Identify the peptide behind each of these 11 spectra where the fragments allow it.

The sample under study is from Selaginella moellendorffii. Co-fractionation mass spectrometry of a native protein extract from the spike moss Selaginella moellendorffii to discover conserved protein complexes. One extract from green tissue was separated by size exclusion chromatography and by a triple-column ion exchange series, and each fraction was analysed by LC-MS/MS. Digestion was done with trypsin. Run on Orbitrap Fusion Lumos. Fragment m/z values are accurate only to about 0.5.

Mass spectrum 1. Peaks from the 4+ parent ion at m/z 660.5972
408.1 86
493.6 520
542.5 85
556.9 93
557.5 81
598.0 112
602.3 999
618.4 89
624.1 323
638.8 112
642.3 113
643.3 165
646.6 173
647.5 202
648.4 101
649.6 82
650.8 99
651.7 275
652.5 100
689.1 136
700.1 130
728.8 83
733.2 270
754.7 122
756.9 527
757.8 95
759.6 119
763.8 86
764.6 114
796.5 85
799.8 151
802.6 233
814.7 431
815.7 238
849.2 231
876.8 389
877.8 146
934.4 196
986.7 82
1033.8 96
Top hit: no peptide assigned

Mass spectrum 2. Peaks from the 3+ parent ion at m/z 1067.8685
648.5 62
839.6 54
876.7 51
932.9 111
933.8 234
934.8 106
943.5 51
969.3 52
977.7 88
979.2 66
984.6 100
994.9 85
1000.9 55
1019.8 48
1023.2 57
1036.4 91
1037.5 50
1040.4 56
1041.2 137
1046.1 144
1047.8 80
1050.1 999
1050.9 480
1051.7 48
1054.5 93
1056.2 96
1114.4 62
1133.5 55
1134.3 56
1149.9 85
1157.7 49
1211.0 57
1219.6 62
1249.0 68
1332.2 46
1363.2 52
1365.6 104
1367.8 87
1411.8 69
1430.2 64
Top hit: LTGSTLYQTALVDQWIDFATTEVDTSLGR
Posterior probability: 75%
Other possibilities: anything else, 25%
Annotation: y_6 648.5, b_15 2+ 839.6, y_8 876.7, y_9 977.7, b_10-NH3 1019.8, b_11 or y_11 1149.9, b_12 1249.0, y_13 1411.8

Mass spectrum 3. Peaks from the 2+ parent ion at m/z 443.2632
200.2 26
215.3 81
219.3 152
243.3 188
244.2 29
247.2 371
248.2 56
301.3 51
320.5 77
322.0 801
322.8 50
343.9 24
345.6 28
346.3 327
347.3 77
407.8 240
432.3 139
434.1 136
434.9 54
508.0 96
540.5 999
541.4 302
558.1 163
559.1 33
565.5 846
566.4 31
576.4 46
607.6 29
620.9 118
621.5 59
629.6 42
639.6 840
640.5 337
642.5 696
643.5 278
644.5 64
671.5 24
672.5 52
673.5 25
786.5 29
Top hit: unknown

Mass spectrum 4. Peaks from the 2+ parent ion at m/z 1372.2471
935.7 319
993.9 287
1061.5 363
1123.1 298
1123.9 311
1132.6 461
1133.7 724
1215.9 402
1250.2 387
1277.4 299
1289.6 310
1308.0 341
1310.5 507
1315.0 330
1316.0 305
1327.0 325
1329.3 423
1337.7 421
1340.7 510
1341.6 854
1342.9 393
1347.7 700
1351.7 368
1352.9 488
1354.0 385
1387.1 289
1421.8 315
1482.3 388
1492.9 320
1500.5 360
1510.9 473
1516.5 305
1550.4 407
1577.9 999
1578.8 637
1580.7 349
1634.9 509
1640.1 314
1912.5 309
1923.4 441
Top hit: unknown

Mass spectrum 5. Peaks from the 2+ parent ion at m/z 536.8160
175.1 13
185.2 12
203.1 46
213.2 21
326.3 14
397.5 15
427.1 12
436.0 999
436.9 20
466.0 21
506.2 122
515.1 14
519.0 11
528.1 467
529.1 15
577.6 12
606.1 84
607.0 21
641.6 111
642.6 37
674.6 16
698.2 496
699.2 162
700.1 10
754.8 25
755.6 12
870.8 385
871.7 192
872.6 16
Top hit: not identified

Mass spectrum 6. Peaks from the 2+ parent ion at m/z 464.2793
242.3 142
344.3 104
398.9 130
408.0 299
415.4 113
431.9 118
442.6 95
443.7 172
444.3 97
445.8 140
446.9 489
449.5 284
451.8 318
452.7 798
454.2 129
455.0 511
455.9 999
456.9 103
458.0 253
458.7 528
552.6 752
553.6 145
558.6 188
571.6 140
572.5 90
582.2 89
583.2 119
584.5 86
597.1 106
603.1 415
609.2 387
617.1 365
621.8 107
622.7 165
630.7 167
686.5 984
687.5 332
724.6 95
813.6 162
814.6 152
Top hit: LKDVKPDL
Posterior probability: 85%
Other possibilities: anything else, 15%
Annotation: b_2 242.3, y_3 344.3, b_7 2+ or y_7-H2O 2+ 398.9, y_7 2+ 408.0, y_5 571.6, b_5 584.5, y_6 686.5, y_6 13C 687.5, y_7 814.6

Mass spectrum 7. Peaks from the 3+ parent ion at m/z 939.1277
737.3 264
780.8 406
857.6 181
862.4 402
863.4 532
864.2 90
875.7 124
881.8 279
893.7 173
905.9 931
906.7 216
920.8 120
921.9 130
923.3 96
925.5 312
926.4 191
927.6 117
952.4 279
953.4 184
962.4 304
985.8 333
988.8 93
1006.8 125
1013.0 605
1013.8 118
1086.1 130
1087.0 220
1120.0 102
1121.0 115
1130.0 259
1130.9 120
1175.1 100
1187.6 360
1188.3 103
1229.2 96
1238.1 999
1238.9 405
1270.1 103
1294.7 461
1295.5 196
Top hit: DIITDSFTLSYSNPFGYGAGHINPTK
Posterior probability: 80%
Other possibilities: anything else, 20%
Annotation: y_14 2+ 737.3, y_15 2+ 780.8, y_16 2+ 862.4, y_24 3+ 863.4, y_17 2+ 905.9, y_18 2+ 962.4, y_19 2+ 1013.0, y_20 2+ 1086.1, y_21 2+ 1130.0

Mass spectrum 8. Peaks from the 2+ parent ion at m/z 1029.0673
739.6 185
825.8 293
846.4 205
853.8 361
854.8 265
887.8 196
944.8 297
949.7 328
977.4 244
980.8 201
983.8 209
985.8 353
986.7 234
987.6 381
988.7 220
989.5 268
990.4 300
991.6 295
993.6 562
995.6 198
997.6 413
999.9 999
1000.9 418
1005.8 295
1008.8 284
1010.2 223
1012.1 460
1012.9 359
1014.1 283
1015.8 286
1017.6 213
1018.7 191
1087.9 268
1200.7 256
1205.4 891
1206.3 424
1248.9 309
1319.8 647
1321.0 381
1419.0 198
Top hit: unknown

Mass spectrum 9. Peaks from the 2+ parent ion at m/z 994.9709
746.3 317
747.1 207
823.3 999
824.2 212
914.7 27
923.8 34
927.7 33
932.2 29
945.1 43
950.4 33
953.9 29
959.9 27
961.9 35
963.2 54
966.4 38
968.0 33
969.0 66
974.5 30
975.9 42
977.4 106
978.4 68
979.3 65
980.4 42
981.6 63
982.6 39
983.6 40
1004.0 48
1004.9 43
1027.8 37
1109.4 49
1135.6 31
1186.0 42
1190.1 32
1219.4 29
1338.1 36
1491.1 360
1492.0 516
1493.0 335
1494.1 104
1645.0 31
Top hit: no peptide assigned

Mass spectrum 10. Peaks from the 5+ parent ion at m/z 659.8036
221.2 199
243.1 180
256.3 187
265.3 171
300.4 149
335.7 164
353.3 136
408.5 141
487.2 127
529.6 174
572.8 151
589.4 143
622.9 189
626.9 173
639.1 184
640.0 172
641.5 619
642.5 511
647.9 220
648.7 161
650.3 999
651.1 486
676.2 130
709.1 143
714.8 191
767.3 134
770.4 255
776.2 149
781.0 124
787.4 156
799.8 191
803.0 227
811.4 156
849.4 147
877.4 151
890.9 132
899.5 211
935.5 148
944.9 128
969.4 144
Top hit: unknown

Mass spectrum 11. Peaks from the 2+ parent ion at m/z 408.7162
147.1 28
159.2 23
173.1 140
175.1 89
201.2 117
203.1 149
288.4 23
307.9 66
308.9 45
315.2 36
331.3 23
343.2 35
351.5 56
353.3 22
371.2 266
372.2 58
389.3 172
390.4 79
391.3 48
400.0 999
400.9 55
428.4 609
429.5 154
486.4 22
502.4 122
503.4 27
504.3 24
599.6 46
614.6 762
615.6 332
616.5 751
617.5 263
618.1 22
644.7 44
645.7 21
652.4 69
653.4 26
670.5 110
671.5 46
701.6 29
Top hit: DSWPAIK
Posterior probability: 75%
Other possibilities: anything else, 25%
Annotation: y_1 147.1, imm. W 159.2, a_2 175.1, b_2 203.1, y_5 2+ 307.9, y_3 331.3, y_6 2+ 351.5, b_3-H2O 371.2, b_3 389.3, precursor-H2O 2+ 400.0, y_4 428.4, y_4 13C 429.5, b_4 486.4, y_5 614.6, y_5 13C 615.6, b_6-H2O 652.4, b_6-H2O 13C 653.4, b_6 670.5, b_6 13C 671.5, y_6 701.6